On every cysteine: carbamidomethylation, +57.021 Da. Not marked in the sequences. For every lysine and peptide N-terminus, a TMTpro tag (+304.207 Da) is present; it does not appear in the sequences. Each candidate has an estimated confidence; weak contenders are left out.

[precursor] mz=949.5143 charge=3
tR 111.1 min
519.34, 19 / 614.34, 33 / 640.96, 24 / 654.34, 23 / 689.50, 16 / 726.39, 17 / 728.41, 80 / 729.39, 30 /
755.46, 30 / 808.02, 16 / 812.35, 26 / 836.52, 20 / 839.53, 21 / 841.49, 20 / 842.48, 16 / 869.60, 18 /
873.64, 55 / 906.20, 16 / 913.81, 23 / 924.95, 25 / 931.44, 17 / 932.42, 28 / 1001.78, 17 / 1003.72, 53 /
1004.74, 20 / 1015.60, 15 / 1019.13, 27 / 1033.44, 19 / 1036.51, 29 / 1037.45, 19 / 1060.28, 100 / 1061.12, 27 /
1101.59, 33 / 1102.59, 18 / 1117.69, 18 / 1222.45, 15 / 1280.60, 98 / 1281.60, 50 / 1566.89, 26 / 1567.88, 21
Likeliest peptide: YSVTGPGADQPPTGIFIINPISGQL
Estimated probability: 90%
Modified residues: only the fixed ones | Calculated mass: 2845.5187 Da | Precursor error: +0.8 ppm | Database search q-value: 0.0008 | Measured neutral mass: 2845.521 Da | Peptide ends: one end was not made by the enzyme | Order not fixed by the main ion series: Y1-V3, P6-A8, D9-Q10, P12-I15, F16-I17, P20-I21, S22-L25
Peak assignments:
519.34, 19 (b_8++) / 614.34, 33 (y_6+) / 640.96, 24 (b_10++) / 654.34, 23 (b_3+) / 689.50, 16 (b_11++) / 726.39, 17 (?) / 728.41, 80 (y_7+) / 729.39, 30 (y_7+ iso1) /
755.46, 30 (b_4+) / 808.02, 16 (b_14-H2O++) / 812.35, 26 (b_5+) / 836.52, 20 (?) / 839.53, 21 (?) / 841.49, 20 (y_8+) / 842.48, 16 (?) / 869.60, 18 (?) /
873.64, 55 (b_15++) / 906.20, 16 (?) / 913.81, 23 (?) / 924.95, 25 (?) / 931.44, 17 (?) / 932.42, 28 (?) / 1001.78, 17 (?) / 1003.72, 53 (b_17++) /
1004.74, 20 (?) / 1015.60, 15 (?) / 1019.13, 27 (?) / 1033.44, 19 (?) / 1036.51, 29 (?) / 1037.45, 19 (?) / 1060.28, 100 (b_18++) / 1061.12, 27 (?) /
1101.59, 33 (y_10+) / 1102.59, 18 (y_10+ iso1) / 1117.69, 18 (?) / 1222.45, 15 (b_21++) / 1280.60, 98 (b_10+) / 1281.60, 50 (b_10+ iso1) / 1566.89, 26 (y_15+) / 1567.88, 21 (y_15+ iso1)

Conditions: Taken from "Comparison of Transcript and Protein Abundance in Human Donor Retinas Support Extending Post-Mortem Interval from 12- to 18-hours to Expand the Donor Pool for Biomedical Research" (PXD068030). Material from Homo sapiens was analysed. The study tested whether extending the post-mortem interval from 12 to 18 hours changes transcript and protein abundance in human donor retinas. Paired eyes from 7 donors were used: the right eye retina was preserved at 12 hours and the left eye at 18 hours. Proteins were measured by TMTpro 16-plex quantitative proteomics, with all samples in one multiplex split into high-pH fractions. Retina punches were lysed in SDS/TEAB by bead beating and sonication, then S-Trap trypsin digested and TMTpro 16-plex labelled. The mixture was split into 20 online high-pH fractions, then run on low-pH 140-min RP LC on an Orbitrap Eclipse with SPS-MS3. Sample conditions: material: retina (macular punch inferior to fovea); mixed in multiplex: post-mortem interval 12 h and 18 h, 7 donors; fraction: high pH fraction 30% acetonitrile. Proteins were subjected to digestion with trypsin. Fragment spectra were generated by CID and measured on Orbitrap Eclipse. Fragment tolerance: 0.5 m/z.